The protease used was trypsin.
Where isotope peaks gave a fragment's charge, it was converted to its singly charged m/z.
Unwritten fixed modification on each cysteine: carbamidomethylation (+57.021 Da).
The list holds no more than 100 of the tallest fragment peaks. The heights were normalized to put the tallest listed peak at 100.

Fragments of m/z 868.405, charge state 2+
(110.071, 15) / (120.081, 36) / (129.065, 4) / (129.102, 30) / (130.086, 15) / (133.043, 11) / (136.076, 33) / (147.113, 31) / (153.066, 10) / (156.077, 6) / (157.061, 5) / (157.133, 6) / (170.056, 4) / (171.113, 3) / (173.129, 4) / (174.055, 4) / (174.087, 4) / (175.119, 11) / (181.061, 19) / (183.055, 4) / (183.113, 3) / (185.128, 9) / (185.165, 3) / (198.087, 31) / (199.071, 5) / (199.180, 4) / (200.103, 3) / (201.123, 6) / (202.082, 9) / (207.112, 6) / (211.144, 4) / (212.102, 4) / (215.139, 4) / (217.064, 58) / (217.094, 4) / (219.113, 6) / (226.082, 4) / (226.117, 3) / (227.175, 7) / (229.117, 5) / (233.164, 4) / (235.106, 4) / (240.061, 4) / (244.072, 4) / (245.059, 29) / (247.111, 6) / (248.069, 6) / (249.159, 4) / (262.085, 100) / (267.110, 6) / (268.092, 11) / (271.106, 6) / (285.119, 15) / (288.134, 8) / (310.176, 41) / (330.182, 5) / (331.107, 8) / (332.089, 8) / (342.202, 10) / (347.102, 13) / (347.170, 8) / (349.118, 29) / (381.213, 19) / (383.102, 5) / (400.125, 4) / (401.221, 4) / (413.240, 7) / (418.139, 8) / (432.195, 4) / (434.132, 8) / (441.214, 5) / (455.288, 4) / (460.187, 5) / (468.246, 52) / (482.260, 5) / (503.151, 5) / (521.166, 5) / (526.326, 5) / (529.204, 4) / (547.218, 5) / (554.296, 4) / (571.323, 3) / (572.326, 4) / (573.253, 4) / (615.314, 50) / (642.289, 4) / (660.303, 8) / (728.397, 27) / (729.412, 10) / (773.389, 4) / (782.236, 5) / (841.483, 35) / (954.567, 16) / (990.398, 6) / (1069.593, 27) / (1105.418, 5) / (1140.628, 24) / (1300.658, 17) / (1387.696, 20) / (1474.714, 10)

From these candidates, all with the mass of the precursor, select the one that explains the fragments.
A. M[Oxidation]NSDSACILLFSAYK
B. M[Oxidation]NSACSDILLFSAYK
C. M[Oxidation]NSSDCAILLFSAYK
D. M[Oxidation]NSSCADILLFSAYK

It is D, M[Oxidation]NSSCADILLFSAYK.

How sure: very strong, 99%
Interpreted peaks:
| m/z | ion |
|---|---|
| 120.081 | imm F |
| 129.102 | y_1-H2O |
| 130.086 | y_1-NH3 |
| 133.043 | imm C(cam) |
| 136.076 | imm Y |
| 147.113 | y_1 |
| 174.087 | internal NS-CO |
| 198.087 | b_2-CH4SO |
| 199.180 | internal IL-CO |
| 201.123 | internal DI-CO |
| 202.082 | internal NS |
| 207.112 | internal FS-CO |
| 227.175 | internal IL |
| 229.117 | internal DI |
| 235.106 | internal FS |
| 244.072 | b_2-H2O |
| 245.059 | b_2-NH3 |
| 248.069 | internal SC |
| 262.085 | b_2 |
| 285.119 | b_3-CH4SO |
| 310.176 | y_2 |
| 331.107 | b_3-H2O |
| 332.089 | b_3-NH3 |
| 342.202 | internal DIL |
| 347.102 | internal CAD |
| 349.118 | b_3 |
| 381.213 | y_3 |
| 413.240 | internal ADIL |
| 418.139 | b_4-H2O |
| 434.132 | internal SCAD |
| 455.288 | internal DILL |
| 460.187 | internal CADI |
| 468.246 | y_4 |
| 615.314 | y_5 |
| 728.397 | y_6 |
| 782.236 | b_7 |
| 841.483 | y_7 |
| 954.567 | y_8 |
| 990.398 | b_9-H2O |
| 1069.593 | y_9 |
| 1140.628 | y_10 |
| 1300.658 | y_11 |
| 1387.696 | y_12 |
| 1474.714 | y_13 |